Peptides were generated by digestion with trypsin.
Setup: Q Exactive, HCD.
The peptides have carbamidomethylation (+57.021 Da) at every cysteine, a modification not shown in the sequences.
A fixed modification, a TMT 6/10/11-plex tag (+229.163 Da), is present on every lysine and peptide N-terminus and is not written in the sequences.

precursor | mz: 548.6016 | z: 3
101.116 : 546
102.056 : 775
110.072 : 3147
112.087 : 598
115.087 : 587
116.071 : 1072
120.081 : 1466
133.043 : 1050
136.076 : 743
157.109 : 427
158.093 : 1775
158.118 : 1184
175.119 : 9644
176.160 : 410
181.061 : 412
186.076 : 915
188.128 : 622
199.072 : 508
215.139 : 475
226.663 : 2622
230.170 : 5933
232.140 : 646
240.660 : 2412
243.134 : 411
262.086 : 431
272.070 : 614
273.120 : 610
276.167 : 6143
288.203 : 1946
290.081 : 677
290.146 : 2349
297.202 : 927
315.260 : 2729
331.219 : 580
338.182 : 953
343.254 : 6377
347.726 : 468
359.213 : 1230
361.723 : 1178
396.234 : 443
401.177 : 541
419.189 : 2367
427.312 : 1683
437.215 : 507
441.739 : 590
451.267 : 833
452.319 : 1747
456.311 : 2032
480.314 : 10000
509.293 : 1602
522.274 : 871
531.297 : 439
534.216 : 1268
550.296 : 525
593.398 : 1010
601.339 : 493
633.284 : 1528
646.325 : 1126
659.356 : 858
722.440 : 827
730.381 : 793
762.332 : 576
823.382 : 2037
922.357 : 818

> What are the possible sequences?
IHLECQ[Deamidated]VDEDR
Reliability: 99%

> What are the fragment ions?
480.314 b2 | 175.119 y1 | 343.254 b1 | 230.170 cleaved tag | 110.072 immonium H | 315.260 a1 | 240.660 b2 2+ | 419.189 y3 | 290.146 y2 | 158.093 y1-NH3 | 452.319 a2 | 633.284 y5 | 534.216 y4 | 361.723 b4 2+ | 133.043 immonium C(cam) | 593.398 b3 | 297.202 b3 2+ | 722.440 b4 | 922.357 y7 | 102.056 immonium E | 290.081 internal EC | 272.070 internal EC-H2O | 273.120 y2-NH3 | 112.087 immonium R-NH3 | 441.739 b5 2+ | 762.332 y6 | 401.177 y3-H2O | 215.139 internal LE-CO | 262.086 internal EC-CO | 157.109 y1-H2O | 243.134 internal LE

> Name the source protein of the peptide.
Titin (Ttn, A2ASS6), residues 4549 to 4559.

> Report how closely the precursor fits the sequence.
The calculated m/z comes out at 548.6014, for an error of +0.4 ppm.

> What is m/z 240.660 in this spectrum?
m/z 240.660: b2 2+, the first 2 residues (IH), charge 2+.